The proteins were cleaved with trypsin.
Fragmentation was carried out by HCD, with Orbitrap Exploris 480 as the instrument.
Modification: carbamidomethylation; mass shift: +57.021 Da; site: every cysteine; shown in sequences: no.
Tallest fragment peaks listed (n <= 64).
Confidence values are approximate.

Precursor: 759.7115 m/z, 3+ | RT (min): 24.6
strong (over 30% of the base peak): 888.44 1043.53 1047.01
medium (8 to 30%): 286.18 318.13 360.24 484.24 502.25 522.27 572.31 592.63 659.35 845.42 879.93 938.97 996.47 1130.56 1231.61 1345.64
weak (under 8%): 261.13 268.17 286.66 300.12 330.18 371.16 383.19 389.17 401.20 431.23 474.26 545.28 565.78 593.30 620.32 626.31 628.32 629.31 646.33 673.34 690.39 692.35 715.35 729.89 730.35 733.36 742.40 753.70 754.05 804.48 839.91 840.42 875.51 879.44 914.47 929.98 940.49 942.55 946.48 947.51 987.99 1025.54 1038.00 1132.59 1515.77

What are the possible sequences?
ALTDTPYGLNTSPTWSPDGKR - very high, 99%

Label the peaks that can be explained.
y16²⁺ (888.44), y9 (1043.53), y19²⁺ (1047.01), y17²⁺ (938.97), y6 (659.35), y9²⁺ (522.27), y5 (572.31), y3 (360.24), y18²⁺ (996.47), b5 (502.25), TDT internal (318.13), y10 (1130.56), y12 (1345.64), y7 (845.42), y16-NH3²⁺ (879.93), b3 (286.18), b5-H2O (484.24), y11 (1231.61), y16-H2O²⁺ (879.44), y19-H2O²⁺ (1038.00), y8 (946.48), SPD internal (300.12), y10²⁺ (565.78), y15²⁺ (839.91), y14 (1515.77), PYGL internal (431.23), b4 (401.20), y6²⁺ (330.18), y5²⁺ (286.66), b4-H2O (383.19), parent-H2O³⁺ (753.70), b9-H2O (914.47), b3-H2O (268.17), PY internal (261.13)

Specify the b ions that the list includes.
b3, b4 and b5.

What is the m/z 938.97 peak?
m/z 938.97 is due to y17²⁺, that is, the last 17 residues (TPYGLNTSPTWSPDGKR), charge 2+.